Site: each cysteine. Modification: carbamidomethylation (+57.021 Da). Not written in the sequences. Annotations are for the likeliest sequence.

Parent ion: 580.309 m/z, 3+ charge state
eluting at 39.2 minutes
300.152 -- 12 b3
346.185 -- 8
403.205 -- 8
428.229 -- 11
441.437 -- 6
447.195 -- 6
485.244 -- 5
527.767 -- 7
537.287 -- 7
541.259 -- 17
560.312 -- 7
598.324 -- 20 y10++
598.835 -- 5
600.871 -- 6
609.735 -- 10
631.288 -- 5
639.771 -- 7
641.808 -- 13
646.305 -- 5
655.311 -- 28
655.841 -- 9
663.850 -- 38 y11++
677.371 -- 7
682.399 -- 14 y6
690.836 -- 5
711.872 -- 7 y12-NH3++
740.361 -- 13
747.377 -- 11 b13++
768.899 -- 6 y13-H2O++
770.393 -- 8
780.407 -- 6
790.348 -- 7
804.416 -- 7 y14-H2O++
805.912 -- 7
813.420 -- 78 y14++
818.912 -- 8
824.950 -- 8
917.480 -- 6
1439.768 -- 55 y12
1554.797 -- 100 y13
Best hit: LADLMDRLEAIDHVK, probability 99%
Calculated monoisotopic mass: 1737.9084 Da | Explained intensity: 59% | Backbone bonds with an ion: 7 of 14 | Protein: Lysine 2,3-aminomutase (CCNA_00753, A0A0H3C4I7) | Residues whose order the peaks leave open: D6-E9, A10-H13, V14-K15

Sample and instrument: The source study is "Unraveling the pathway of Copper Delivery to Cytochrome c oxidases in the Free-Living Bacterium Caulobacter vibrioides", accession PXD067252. Derived from Caulobacter vibrioides NA1000. Protease for the digest: trypsin. Tandem mass spectra were obtained on timsTOF Pro.